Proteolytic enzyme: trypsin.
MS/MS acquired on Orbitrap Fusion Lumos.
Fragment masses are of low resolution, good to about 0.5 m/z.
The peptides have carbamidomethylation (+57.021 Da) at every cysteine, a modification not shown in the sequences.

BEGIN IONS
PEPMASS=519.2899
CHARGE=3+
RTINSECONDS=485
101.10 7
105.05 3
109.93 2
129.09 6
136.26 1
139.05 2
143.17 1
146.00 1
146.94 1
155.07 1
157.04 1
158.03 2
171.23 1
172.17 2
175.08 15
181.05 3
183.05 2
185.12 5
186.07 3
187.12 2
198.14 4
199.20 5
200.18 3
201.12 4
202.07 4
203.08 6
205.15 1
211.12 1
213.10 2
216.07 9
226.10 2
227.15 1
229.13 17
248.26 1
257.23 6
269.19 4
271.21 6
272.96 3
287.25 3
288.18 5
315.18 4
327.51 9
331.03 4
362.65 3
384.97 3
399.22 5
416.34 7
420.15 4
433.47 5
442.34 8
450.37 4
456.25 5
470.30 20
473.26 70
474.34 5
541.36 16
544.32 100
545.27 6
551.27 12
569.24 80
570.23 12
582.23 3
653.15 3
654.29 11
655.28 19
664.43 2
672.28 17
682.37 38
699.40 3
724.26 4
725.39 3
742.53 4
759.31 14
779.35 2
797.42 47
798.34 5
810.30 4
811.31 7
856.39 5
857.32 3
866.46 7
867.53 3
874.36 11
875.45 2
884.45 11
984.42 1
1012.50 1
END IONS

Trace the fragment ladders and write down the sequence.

The neutral mass of the precursor (m/z 519.2899, 3+) is 1554.848 Da.

Here is the y series, read from the C-terminus and starting from water plus a proton (19.018):
y1 175.08: +156.06 = R
y2 288.18: +113.10 = L/I
y3 416.34: +128.16 = K/Q
y4 473.26: +56.92 = G
y5 544.32: +71.06 = A
y6 672.28: +127.96 = K/Q
y7 759.31: +87.03 = S
y8 874.36: +115.05 = D
Gap from the last y ion to MH+: 681.50 = an open gap

b-ion ladder, read starting at the N-terminus, from a single proton (1.007):
b? 470.30: +469.29 = an open gap
b? 569.24: +98.94 = V
b? 682.37: +113.13 = L/I
b? 797.42: +115.05 = D
b? 884.45: +87.03 = S
b? 1012.50: +128.05 = K/Q

What the steps support is [469.29 Da]VLDS(K/Q)AG(K/Q)LR; they leave the rest open. Leu and Ile weigh the same, so both are written L.

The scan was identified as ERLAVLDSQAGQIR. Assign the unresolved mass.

469.29 Da is ERLA, whose residues add up to 469.265.
The peptide's calculated mass is 1554.848 Da.

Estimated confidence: confident, 99%
Peak identities:
y(1)	175.08
y(2)	288.18
y(3)	416.34
y(4)-NH3	456.25
b(4)	470.30
y(4)	473.26
y(4) iso1	474.34
a(5)	541.36
y(5)	544.32
y(5) iso1	545.27
b(5)-H2O	551.27
b(5)	569.24
b(5) iso1	570.23
y(6)-H2O	654.29
y(6)-NH3	655.28
b(6)-H2O	664.43
y(6)	672.28
b(6)	682.37
y(7)	759.31
b(7)	797.42
b(7) iso1	798.34
b(8)-H2O	866.46
b(8)-H2O iso1	867.53
y(8)	874.36
y(8) iso1	875.45
b(8)	884.45
b(9)	1012.50